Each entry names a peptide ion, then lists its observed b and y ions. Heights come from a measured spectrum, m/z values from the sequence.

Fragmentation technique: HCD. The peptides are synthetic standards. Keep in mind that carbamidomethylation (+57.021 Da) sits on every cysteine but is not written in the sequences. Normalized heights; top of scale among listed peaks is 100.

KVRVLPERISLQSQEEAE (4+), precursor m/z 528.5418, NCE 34
pic 148.060 / 100 y1+
pic 219.098 / 32 y2+
pic 431.278 / 5 b11+++
pic 473.965 / 16 b12+++
pic 502.975 / 13 b13+++
pic 545.662 / 2 b14+++
pic 546.356 / 2 b9++
pic 588.676 / 7 b15+++
pic 589.872 / 8 b10++
pic 646.414 / 31 b11++
pic 710.443 / 77 b12++
pic 753.959 / 24 b13++
pic 817.989 / 45 b14++
pic 882.510 / 44 b15++
pic 947.031 / 18 b16++

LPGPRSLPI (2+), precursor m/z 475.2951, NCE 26
pic 132.102 / 2 y1+
pic 211.144 / 6 b2+
pic 229.155 / 56 y2+
pic 268.166 / 1 b3+
pic 304.679 / 3 b6++
pic 361.221 / 5 b7++
pic 370.227 / 2 y7++
pic 409.748 / 10 b8++
pic 418.753 / 100 y8++
pic 608.352 / 13 b6+
pic 682.425 / 4 y6+
pic 721.436 / 48 b7+
pic 739.446 / 25 y7+
pic 836.499 / 19 y8+

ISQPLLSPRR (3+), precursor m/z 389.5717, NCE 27
pic 175.119 / 6 y1+
pic 201.123 / 5 b2+
pic 214.640 / 1 y3++
pic 258.156 / 3 y4++
pic 314.698 / 3 y5++
pic 329.182 / 1 b3+
pic 331.220 / 1 y2+
pic 371.240 / 4 y6++
pic 419.767 / 83 y7++
pic 426.235 / 1 b4+
pic 428.273 / 2 y3+
pic 483.796 / 14 y8++
pic 515.305 / 4 y4+
pic 527.312 / 100 y9++
pic 539.319 / 1 b5+
pic 628.389 / 4 y5+
pic 741.473 / 2 y6+
pic 838.526 / 6 y7+

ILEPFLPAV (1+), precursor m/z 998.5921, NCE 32
pic 118.086 / 1 y1+
pic 189.123 / 3 y2+
pic 227.175 / 26 b2+
pic 286.176 / 100 y3+
pic 356.218 / 19 b3+
pic 399.260 / 25 y4+
pic 453.271 / 9 b4+
pic 546.329 / 1 y5+
pic 600.339 / 58 b5+
pic 643.381 / 19 y6+
pic 713.423 / 31 b6+
pic 772.424 / 2 y7+
pic 810.476 / 1 b7+
pic 881.513 / 1 b8+

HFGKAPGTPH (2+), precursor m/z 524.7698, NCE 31
pic 156.077 / 32 y1+
pic 253.130 / 100 y2+
pic 285.135 / 97 b2+
pic 354.177 / 4 y3+
pic 447.235 / 18 b9++
pic 456.240 / 27 y9++
pic 470.251 / 11 b4+
pic 508.251 / 49 y5+
pic 541.288 / 14 b5+
pic 579.289 / 20 y6+
pic 707.383 / 6 y7+
pic 764.405 / 70 y8+
pic 796.410 / 33 b8+
pic 893.463 / 8 b9+
pic 911.473 / 30 y9+

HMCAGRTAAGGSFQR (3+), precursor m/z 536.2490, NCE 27
pic 175.119 / 3 y1+
pic 269.107 / 26 b2+
pic 357.152 / 3 b6++
pic 429.137 / 2 b3+
pic 443.195 / 4 b8++
pic 478.713 / 3 b9++
pic 507.224 / 1 b10++
pic 554.286 / 3 y11++
pic 579.251 / 3 b12++
pic 589.805 / 12 y12++
pic 594.299 / 1 y5+
pic 651.321 / 5 y6+
pic 652.785 / 3 b13++
pic 669.820 / 100 y13++
pic 716.814 / 1 b14++
pic 722.358 / 3 y7+
pic 735.340 / 81 y14++
pic 894.443 / 1 y9+

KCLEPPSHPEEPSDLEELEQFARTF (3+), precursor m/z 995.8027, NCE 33
pic 166.086 / 26 y1+
pic 289.133 / 26 b2+
pic 385.203 / 6 y6++
pic 402.217 / 10 b3+
pic 423.235 / 16 y3+
pic 475.232 / 12 b8++
pic 494.272 / 24 y4+
pic 531.260 / 40 b4+
pic 588.279 / 23 b10++
pic 628.312 / 10 b5+
pic 641.341 / 35 y5+
pic 652.801 / 20 b11++
pic 725.365 / 8 b6+
pic 769.399 / 49 y6+
pic 802.357 / 13 b14++
pic 812.397 / 20 b7+
pic 858.898 / 11 b15++
pic 898.442 / 62 y7+
pic 923.420 / 10 b16++
pic 949.456 / 54 b8+
pic 1011.526 / 43 y8+
pic 1018.976 / 8 y17++
pic 1087.505 / 13 y18++
pic 1140.568 / 38 y9+
pic 1228.074 / 100 y21++
pic 1269.611 / 30 y10+
pic 1382.695 / 14 y11+